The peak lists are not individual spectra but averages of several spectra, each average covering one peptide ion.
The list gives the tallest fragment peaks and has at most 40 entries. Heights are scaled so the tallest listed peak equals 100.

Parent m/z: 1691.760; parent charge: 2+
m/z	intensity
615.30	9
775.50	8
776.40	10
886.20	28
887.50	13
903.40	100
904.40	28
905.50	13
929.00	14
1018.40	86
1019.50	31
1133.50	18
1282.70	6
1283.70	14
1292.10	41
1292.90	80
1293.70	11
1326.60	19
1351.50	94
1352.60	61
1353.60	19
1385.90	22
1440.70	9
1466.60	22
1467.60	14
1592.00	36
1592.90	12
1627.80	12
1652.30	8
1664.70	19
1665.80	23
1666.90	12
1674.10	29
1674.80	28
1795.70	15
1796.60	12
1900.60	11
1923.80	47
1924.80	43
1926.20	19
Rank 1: EAGVQEADFLANVDKLSEDAFDDQC[Carbamidomethyl]TGANPR
Estimated confidence: strong, 90%
Elemental formula: C141H216N40O55S
Calculated monoisotopic mass: 3381.5055 Da
Backbone bonds with an ion: 11 of 30
Protein match: Bifunctional aldehyde-alcohol dehydrogenase AdhE (adhE, P0A9Q7)
Ion assignments: 903.40 y8 | 1351.50 y12 | 1018.40 y9 | 1352.60 y12 isotope | 1923.80 y17 | 1924.80 y17 isotope | 1292.10 y23²⁺ | 1592.00 y29²⁺ | 1019.50 y9 isotope | 904.40 y8 isotope | 1466.60 y13 | 1664.70 y15-H2O | 1326.60 b13-H2O | 1133.50 y10 | 1795.70 y16 | 1467.60 y13 isotope | 1796.60 y16 isotope | 1440.70 y26-H2O²⁺ | 615.30 y6 | 775.50 y7

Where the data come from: Sample organism: Escherichia coli. Precursors were fragmented using CID. Fragment m/z values are accurate only to about 0.5.